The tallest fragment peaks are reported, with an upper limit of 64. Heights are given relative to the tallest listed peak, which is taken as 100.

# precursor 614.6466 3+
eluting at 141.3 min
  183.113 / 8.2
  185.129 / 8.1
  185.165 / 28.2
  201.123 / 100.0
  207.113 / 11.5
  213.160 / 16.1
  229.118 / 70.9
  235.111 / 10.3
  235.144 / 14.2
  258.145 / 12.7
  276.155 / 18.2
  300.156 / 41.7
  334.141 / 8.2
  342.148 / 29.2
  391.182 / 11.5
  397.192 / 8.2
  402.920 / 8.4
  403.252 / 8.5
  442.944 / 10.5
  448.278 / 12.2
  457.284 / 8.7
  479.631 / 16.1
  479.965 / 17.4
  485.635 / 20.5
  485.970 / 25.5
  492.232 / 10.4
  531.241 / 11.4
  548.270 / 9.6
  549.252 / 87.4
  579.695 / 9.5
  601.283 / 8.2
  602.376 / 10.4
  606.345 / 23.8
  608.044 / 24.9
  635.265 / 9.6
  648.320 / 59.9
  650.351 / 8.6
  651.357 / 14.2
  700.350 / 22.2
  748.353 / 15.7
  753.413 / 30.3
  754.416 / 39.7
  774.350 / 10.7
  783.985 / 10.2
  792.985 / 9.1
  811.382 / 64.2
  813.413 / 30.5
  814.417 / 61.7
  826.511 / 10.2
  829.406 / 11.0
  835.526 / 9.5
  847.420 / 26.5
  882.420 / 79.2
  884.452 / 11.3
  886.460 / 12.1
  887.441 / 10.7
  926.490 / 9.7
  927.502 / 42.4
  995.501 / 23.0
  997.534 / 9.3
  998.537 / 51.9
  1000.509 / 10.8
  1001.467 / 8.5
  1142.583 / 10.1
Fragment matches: 276.16 is y2; 391.18 is y3; 492.23 is y4; 549.25 is y5; 648.32 is y6; 811.38 is y7; 882.42 is y8; 995.50 is y9; 213.16 is b2; 700.35 is b7; 847.42 is b8; 258.15 is y2-18; 531.24 is y5-18; 397.19 is y7-18^2; 829.41 is b8-18; 185.17 is a2; 334.14 is DAF internal
Best match: VLSDVDAFIAYVGTDQ[Deamidated]K [near certain]
Mods: deamidation on Q16; Elemental formula: C83H128N18O29; Precursor mass error: +4.6 ppm; Protein's organism: Homo sapiens; Stretches of unproven order: V1-L2, S3-A7, Q16-K17

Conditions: Material from Homo sapiens was analysed. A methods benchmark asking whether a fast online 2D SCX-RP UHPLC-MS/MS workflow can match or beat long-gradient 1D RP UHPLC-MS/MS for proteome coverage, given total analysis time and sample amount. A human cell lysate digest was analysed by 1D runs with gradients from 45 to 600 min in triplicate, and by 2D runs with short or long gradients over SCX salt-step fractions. Sample details: run type: fraction series; material: cell lysate tryptic digest; method: 2D SCX-RP UHPLC-MS/MS, long gradients; fraction: SCX 10 mM salt step. Protease: trypsin. Fragmentation technique: HCD.